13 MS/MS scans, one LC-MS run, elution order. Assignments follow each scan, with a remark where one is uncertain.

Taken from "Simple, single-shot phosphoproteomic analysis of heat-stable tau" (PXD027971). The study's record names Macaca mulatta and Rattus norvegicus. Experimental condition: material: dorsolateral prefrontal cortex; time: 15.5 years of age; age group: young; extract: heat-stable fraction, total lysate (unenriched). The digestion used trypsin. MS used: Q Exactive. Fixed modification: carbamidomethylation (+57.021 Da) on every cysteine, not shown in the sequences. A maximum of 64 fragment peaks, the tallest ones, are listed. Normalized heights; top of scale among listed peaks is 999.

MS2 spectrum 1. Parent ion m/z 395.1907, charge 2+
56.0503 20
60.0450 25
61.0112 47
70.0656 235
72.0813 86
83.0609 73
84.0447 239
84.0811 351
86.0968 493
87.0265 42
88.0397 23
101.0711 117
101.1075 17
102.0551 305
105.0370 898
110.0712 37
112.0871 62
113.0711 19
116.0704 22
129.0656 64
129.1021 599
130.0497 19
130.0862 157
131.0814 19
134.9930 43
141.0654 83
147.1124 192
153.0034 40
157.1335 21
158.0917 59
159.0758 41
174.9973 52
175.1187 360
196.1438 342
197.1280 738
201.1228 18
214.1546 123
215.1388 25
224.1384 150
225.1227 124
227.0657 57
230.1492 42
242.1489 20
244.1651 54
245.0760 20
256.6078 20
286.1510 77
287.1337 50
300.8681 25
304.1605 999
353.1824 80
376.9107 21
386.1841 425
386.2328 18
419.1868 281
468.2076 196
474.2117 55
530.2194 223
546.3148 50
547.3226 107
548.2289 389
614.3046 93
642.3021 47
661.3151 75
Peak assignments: -
ID: no confident match

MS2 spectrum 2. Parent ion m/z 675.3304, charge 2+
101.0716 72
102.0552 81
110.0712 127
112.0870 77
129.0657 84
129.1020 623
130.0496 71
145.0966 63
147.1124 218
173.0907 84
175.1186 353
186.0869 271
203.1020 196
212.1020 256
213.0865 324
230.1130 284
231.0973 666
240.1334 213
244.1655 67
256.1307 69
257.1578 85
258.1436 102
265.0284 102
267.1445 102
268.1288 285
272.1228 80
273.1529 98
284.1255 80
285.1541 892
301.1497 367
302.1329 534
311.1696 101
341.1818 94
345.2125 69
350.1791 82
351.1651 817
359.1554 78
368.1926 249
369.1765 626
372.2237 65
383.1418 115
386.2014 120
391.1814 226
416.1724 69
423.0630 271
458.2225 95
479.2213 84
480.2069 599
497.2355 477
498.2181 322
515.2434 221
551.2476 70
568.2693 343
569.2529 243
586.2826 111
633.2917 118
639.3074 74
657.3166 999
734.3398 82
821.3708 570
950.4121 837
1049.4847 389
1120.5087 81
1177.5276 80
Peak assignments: -
ID: no peptide assigned

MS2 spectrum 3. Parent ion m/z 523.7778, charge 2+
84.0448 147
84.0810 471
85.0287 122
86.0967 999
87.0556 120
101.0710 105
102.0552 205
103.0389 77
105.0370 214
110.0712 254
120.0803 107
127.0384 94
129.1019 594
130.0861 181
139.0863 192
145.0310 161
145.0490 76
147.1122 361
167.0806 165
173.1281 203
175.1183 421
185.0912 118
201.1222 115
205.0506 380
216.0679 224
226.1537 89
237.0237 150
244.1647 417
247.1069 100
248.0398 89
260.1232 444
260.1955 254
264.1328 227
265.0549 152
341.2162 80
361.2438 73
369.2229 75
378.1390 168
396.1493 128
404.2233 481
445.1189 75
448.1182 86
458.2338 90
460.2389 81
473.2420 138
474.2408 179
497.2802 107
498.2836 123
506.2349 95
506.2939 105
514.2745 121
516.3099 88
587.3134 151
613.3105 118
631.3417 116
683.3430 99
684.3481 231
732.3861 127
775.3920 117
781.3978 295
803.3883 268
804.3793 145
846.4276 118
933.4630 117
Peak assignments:
  147.1122 y1 +K
  244.1647 y2 +P
  460.2389 y4 +SE
  587.3134 b5
  803.3883 b7 +SE
  129.1019 y1-H2O
  130.0861 y1-NH3
  226.1537 y2-H2O
  775.3920 a7
  84.0448 immonium E-H2O
  84.0810 immonium K-NH3
  86.0967 immonium L/I
  102.0552 immonium E
ID: TRTLDSEPK (confidence 0.55)

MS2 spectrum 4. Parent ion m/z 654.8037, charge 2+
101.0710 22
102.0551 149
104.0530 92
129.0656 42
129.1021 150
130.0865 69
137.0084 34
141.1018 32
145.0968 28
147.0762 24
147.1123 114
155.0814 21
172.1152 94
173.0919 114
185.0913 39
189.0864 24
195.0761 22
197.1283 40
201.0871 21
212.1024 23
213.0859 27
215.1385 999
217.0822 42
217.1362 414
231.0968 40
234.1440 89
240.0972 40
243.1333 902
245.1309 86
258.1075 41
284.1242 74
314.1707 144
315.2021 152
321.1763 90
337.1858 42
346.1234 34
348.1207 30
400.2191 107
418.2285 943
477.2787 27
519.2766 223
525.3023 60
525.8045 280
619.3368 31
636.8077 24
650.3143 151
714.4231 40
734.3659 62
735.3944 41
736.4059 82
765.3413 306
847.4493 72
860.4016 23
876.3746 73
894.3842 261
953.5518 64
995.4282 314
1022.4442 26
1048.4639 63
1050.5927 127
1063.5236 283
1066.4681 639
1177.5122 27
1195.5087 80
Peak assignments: -
ID: unassigned

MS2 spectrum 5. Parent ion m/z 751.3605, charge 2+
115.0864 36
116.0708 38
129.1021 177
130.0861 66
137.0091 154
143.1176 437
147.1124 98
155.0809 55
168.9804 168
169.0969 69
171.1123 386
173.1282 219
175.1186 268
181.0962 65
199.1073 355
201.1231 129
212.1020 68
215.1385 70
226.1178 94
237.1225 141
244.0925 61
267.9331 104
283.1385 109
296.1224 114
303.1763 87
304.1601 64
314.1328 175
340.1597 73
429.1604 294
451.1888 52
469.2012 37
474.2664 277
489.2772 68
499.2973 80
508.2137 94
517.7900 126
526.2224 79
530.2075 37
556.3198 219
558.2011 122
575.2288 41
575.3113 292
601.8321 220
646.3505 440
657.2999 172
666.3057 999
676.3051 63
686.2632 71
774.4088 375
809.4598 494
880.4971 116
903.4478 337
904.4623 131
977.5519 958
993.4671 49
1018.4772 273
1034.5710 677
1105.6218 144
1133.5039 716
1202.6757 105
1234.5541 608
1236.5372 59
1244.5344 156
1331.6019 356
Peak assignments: -
ID: no reliable match

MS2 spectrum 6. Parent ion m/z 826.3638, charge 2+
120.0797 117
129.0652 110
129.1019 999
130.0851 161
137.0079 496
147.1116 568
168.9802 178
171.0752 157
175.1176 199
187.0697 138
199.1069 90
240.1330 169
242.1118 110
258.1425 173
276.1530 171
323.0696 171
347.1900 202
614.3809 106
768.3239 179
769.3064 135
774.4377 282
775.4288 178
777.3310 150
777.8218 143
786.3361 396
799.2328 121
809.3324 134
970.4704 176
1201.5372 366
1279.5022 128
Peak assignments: -
ID: none found

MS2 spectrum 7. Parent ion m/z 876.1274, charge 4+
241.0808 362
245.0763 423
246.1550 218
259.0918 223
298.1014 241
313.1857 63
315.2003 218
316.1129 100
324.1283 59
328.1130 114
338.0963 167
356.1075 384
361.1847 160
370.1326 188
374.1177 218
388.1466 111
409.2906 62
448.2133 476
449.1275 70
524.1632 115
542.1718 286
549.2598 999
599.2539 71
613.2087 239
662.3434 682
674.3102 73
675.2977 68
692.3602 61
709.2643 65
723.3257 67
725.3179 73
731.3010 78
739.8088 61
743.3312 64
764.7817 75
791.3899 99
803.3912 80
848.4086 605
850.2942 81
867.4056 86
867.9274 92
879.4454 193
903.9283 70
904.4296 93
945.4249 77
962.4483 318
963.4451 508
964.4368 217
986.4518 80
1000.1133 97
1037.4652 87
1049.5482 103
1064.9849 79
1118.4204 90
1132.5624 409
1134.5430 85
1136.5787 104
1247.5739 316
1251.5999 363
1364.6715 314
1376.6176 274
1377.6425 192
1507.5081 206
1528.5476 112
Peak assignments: -
ID: unknown

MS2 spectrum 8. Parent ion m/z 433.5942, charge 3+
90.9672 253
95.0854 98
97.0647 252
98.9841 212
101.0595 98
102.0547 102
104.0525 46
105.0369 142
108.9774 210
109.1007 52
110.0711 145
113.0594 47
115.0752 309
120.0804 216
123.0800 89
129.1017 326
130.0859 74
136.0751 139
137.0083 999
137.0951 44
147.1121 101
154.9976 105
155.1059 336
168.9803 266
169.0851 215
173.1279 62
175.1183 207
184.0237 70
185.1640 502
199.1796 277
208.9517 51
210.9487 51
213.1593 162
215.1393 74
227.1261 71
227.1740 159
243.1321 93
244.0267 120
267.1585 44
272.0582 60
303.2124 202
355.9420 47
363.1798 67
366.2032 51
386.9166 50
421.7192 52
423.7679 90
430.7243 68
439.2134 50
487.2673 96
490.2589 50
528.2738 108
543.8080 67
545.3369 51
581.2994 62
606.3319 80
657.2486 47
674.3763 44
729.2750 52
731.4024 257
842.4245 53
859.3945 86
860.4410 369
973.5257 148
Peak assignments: -
ID: unknown

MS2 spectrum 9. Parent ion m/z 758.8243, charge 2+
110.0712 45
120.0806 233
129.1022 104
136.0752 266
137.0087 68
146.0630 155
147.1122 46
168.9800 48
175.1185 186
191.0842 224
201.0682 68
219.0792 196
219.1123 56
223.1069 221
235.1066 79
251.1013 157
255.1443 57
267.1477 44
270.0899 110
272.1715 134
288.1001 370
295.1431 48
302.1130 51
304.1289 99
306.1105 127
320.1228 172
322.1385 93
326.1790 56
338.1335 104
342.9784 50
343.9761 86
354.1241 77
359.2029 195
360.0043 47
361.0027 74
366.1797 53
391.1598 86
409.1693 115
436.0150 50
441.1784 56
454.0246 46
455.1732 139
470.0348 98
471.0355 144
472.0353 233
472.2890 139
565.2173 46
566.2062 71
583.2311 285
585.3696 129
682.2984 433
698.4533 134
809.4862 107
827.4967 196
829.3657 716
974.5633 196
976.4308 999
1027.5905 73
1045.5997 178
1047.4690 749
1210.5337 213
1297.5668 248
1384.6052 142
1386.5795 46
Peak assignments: -
ID: unassigned

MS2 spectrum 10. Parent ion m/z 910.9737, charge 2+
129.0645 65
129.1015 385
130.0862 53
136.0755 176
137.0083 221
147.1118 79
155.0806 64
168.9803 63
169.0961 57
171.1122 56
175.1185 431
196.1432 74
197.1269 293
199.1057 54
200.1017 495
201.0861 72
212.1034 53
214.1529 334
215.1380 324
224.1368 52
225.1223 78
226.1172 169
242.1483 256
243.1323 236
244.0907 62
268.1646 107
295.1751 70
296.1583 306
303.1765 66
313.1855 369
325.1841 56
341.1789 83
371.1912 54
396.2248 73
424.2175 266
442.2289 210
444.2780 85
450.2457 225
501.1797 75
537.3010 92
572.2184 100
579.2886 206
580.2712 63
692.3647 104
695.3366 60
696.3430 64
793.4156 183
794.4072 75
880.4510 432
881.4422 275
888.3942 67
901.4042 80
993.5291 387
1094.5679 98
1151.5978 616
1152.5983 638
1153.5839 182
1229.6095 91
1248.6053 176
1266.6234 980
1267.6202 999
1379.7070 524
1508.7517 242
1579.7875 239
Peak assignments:
  175.1185 y1 +R
  1152.5983 y9
  1267.6202 y10 +D
  1508.7517 y13 +ALG
  1579.7875 y14 +A
  242.1483 b2 +QL
  313.1855 b3 +A
  224.1368 b2-H2O
  225.1223 b2-NH3
  295.1751 b3-H2O
  296.1583 b3-NH3
  537.3010 b6-NH3
  214.1529 a2
  136.0755 immonium Y
ID: QLAALGDILSKYEEDR (confidence 0.55); or QLAAGLDILSKYEEDR (confidence 0.05)

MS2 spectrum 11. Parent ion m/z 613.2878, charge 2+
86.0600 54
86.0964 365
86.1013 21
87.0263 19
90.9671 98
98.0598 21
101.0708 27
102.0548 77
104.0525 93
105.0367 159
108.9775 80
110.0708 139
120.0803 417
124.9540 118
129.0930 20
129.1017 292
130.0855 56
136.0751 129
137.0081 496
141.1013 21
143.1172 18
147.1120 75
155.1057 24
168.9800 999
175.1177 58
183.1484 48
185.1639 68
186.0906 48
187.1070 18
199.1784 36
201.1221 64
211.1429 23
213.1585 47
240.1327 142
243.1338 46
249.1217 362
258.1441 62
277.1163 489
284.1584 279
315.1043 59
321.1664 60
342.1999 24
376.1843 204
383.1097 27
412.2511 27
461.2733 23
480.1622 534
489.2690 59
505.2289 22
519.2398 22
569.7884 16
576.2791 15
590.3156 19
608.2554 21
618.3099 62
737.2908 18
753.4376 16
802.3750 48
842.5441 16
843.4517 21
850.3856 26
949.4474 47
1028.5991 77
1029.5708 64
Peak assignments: -
ID: no reliable match

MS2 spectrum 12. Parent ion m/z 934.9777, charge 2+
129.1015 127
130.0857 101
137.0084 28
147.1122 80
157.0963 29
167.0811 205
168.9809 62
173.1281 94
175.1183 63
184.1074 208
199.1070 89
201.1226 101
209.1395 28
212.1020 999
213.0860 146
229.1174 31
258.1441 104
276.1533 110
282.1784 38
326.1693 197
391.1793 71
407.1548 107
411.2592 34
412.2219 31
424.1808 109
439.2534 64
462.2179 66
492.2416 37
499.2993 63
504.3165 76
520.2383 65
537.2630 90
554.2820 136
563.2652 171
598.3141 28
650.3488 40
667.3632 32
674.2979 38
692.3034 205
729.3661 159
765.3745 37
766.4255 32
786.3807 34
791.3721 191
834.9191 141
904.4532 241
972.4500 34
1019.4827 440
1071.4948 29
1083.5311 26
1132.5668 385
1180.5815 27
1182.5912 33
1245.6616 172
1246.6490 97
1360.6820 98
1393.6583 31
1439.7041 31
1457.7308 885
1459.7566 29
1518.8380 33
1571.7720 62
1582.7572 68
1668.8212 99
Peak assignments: -
ID: no peptide assigned

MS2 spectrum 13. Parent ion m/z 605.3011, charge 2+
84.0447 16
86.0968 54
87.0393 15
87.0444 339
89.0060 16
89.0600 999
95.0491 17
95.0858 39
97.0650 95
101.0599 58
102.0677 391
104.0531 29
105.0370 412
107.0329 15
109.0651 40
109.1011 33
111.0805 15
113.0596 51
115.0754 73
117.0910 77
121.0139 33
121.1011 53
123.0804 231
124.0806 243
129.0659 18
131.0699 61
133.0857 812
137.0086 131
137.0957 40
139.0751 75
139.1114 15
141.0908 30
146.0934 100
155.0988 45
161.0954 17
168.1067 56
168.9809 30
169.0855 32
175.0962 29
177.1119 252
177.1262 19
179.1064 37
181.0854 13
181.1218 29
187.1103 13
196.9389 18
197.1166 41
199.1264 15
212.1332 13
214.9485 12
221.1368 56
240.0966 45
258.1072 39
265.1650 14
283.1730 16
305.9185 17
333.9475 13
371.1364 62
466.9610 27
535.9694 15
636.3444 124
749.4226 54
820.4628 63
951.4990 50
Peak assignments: -
ID: no confident match